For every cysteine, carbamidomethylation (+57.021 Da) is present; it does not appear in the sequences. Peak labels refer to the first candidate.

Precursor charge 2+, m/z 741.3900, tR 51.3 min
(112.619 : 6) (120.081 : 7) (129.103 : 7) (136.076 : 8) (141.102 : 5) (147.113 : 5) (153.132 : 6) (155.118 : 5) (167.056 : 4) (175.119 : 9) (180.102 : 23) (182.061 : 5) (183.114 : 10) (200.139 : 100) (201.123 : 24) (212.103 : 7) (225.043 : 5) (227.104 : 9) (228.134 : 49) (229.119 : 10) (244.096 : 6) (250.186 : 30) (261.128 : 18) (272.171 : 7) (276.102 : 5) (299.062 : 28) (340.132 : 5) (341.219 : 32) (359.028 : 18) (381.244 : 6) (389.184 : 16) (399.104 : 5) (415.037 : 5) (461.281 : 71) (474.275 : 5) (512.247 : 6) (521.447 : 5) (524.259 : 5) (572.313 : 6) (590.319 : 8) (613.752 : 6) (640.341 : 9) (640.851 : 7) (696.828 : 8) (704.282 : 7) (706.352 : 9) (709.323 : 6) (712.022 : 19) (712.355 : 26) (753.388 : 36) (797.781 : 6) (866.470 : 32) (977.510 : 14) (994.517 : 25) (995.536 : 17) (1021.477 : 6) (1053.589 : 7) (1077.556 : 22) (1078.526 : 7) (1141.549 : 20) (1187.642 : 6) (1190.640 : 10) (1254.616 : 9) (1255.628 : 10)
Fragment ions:
153.13 y1
250.19 y2
461.28 y4
590.32 y5
753.39 y6
866.47 y7
994.52 y8
1141.55 y9
228.13 b2
341.22 b3
572.31 y5-H2O
977.51 y8-NH3
200.14 a2
212.10 int(PN)
227.10 int(EP)
261.13 int(LM[+15.9949])
276.10 int(M[+15.9949]Q)
389.18 int(LM[+15.9949]Q)
136.08 Y immonium
Leading candidate: NILM[+15.9949]QLYEPNPK[+6.0201]
How sure: 0.99
Cleavages seen: 9 of 11; Protein match: SPARC-like protein 1 (Sparcl1, P70663); Species: Mus musculus; Measured neutral mass: 1480.765 Da; Stretches of unproven order: N1-I2, P9-N10

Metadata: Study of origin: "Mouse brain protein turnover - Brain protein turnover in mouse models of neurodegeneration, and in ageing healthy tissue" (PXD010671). This one is from Mus musculus. Experimental condition: medium: heavy lysine (13C6-lysine) diet. Digestion of the proteins employed trypsin. Mass spectrometer: Q Exactive. Fragmentation method: HCD.